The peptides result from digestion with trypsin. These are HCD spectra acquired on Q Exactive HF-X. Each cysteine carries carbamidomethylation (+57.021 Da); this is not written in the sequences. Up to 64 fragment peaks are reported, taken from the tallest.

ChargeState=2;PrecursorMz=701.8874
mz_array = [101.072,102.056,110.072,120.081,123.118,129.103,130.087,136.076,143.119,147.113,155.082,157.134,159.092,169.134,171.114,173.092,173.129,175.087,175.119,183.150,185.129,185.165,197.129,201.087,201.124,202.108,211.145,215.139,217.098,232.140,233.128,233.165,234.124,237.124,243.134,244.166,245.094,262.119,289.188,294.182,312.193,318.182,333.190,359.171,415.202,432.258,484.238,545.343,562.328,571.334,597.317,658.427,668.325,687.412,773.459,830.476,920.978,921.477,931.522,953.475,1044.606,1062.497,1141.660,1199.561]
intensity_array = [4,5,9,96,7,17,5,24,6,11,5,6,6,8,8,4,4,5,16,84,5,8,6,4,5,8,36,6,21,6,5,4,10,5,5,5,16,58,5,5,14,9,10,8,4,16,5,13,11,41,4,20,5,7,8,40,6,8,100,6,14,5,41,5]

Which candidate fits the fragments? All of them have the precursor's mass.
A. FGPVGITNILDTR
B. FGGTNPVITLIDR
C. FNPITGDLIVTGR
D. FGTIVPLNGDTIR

(C)

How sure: secure
Fragment ions:
175.119  y1
232.140  y2
333.190  y3
432.258  y4
545.343  y5
658.427  y6
773.459  y7
830.476  y8
931.522  y9
1044.606  y10
1141.660  y11
571.334  y11++
262.119  b2
359.171  b3
562.328  y11-H2O++
245.094  b2-NH3
234.124  a2
173.129  internal VT-CO
183.150  internal PI-CO
197.129  internal IT-H2O
201.124  internal VT
211.145  internal PI
215.139  internal IT
294.182  internal PIT-H2O
312.193  internal PIT
484.238  internal PITGD
120.081  F immonium